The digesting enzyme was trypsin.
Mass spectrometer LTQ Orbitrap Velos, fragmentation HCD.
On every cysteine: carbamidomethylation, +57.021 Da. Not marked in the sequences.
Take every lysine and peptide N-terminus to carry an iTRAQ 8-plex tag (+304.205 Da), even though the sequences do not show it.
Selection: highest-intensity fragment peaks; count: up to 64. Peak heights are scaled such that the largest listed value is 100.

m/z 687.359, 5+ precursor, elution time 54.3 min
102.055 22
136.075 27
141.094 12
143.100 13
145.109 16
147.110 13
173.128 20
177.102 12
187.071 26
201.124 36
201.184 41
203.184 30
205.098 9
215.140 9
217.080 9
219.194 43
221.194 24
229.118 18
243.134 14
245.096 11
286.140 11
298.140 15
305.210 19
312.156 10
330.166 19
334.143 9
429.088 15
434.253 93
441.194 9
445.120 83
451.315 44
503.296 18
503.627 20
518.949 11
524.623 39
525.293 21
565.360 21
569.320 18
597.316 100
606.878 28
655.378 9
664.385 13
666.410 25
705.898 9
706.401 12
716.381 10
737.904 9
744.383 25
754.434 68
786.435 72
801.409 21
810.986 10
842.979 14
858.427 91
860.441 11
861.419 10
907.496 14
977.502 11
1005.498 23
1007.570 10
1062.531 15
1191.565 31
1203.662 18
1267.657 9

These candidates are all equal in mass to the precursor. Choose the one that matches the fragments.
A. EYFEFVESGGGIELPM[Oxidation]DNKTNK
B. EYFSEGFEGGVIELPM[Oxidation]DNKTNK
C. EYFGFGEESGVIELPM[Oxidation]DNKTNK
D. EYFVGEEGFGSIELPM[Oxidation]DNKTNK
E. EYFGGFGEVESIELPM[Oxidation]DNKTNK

The answer is EYFGGFGEVESIELPM[Oxidation]DNKTNK, option E. The counts of b and y ions that match are 13 for A, 13 for B, 15 for C, 14 for D and 19 for E.

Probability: 99%
Fragment matches: 597.316 b2 | 434.253 b1 | 858.427 b5 | 786.435 y8++ | 754.434 y8-CH4SO++ | 451.315 y1 | 524.623 y8+++ | 201.124 int. SI | 1191.565 b8 | 606.878 y5++ | 136.075 immonium Y | 187.071 int. GE | 744.383 b3 | 666.410 y3 | 1005.498 b6 | 102.055 immonium E | 801.409 b4 | 565.360 y2 | 173.128 int. SI-CO | 330.166 int. ESI | 305.210 whole tag | 229.118 int. EV | 569.320 a2 | 1062.531 b7 | 243.134 int. IE | 907.496 y10++ | 842.979 y9++ | 664.385 y6++ | 177.102 int. FG-CO | 286.140 int. GEV | 245.096 int. PM[Oxidation] | 977.502 a6 | 1007.570 y12++ | 810.986 y9-CH4SO++ | 716.381 a3 | 312.156 int. ESI-H2O | 205.098 int. FG | 334.143 int. FGE | 215.140 int. IE-CO | 737.904 y7++ | 655.378 y6-H2O++ | 217.080 int. ES